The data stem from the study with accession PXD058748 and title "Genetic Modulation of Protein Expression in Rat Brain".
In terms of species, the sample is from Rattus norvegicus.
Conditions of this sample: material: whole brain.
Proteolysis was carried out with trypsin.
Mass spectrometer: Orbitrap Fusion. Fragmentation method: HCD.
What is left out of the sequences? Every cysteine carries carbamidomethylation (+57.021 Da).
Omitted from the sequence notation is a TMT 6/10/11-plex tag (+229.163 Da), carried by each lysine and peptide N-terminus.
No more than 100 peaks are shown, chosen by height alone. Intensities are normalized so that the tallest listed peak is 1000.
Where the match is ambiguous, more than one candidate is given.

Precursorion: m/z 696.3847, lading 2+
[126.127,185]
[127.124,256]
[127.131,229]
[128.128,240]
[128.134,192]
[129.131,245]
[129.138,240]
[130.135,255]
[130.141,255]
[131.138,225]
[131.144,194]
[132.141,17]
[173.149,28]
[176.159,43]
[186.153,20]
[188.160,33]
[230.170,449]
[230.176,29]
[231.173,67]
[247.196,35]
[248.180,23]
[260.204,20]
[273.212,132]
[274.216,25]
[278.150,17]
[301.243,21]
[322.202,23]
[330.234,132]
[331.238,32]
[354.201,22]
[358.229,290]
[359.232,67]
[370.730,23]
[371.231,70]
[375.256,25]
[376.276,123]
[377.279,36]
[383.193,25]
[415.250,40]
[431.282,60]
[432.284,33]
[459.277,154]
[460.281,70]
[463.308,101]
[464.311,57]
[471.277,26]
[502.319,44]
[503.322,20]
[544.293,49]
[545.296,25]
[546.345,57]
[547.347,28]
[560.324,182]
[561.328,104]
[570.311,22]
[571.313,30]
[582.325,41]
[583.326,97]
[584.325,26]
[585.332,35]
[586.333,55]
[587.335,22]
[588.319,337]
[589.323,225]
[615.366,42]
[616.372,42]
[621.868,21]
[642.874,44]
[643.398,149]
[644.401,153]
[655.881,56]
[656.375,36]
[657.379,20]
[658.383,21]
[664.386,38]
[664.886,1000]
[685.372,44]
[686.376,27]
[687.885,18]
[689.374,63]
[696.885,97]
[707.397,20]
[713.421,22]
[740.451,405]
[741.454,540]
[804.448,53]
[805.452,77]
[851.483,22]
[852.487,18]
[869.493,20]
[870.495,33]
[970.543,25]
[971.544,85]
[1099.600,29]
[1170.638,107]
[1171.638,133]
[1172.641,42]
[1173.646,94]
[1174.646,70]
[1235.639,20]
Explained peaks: 126.127 [reporter] | 127.124 [reporter] | 127.131 [reporter] | 128.128 [reporter] | 128.134 [reporter] | 129.131 [reporter] | 129.138 [reporter] | 130.135 [reporter] | 130.141 [reporter] | 131.138 [reporter] | 131.144 [reporter] | 132.141 [reporter 13C] | 230.170 [cleaved tag] | 231.173 [cleaved tag 13C] | 322.202 [y4-CH4SO++] | 330.234 [a1] | 331.238 [a1 13C] | 354.201 [y4++] | 358.229 [b1] | 359.232 [b1 13C] | 376.276 [y1] | 377.279 [y1 13C] | 431.282 [a2] | 432.284 [a2 13C] | 459.277 [b2] | 460.281 [b2 13C] | 463.308 [y2] | 464.311 [y2 13C] | 546.345 [y3-CH4SO] | 547.347 [y3-CH4SO 13C] | 560.324 [a3] | 561.328 [a3 13C] | 570.311 [b3-H2O] | 588.319 [b3] | 589.323 [b3 13C] | 643.398 [y4-CH4SO] | 657.379 [a4] | 664.386 [prec-CH4SO++] | 685.372 [b4] | 686.376 [b4 13C] | 707.397 [y4] | 740.451 [y5-CH4SO] | 804.448 [y5] | 869.493 [y6-CH4SO] | 970.543 [y7-CH4SO]
ID: QTEPPM[+15.9949]SK (confident)
Chemical formula: C54[13C]8H104N12[15N]2O19S
Monoisotopic mass: 1390.7532 Da
Error: +1.2 ppm
Share of listed intensity explained: 60%
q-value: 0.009
Protein: MAP7 domain-containing protein 2 (Map7d2, D4A4L4)
Position in protein: 213-220
Measured neutral mass: 1390.755 Da
Residues the ladder does not order: P5-M6